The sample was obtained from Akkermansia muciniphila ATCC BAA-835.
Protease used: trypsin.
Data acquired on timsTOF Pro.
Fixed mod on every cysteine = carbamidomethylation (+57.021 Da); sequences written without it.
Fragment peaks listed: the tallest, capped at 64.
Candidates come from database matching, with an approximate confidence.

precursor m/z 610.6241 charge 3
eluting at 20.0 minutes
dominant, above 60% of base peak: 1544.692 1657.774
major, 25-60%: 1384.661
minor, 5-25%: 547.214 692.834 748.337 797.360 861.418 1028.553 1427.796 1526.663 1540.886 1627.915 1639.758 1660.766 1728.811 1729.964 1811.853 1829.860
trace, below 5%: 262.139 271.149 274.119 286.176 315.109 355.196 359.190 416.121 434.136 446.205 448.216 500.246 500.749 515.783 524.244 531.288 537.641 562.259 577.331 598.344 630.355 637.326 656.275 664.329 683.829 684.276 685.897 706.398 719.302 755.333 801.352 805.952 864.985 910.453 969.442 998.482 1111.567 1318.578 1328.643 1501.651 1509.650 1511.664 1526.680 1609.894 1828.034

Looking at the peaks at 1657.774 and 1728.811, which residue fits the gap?
For a gap of 71.037, the match is alanine (A), with residue mass 71.037.

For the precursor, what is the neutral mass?
Mass (neutral) 1828.850 Da, computed as (m/z − 1.00728) × 3.

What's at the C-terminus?
K, that is, lysine.

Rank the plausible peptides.
TAICGTDLHIWNWDK
Chance of being right: 99%

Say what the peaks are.
1544.692 (y12), 1657.774 (y13), 1384.661 (y11), 1829.860 (prec), 692.834 (y11++), 1728.811 (y14), 748.337 (y5), 861.418 (y6), 1639.758 (y13-H2O), 562.259 (y4), 448.216 (y3), 1111.567 (y8), 286.176 (b3), 998.482 (y7), 434.136 (CGTD internal), 1526.680 (y12-H2O), 446.205 (b4), 683.829 (y11-H2O++), 274.119 (IC internal), 262.139 (y2), 719.302 (b7), 664.329 (y10++), 969.442 (b9)
Apparently also in the isolation window: VTSLGTLKPGMLVNLER, charge 3, m/z 610.01; its peaks: 531.288 (y4), 630.355 (y5), 1028.553 (y9), 1427.796 (y13), 1540.886 (y14), 1627.915 (y15)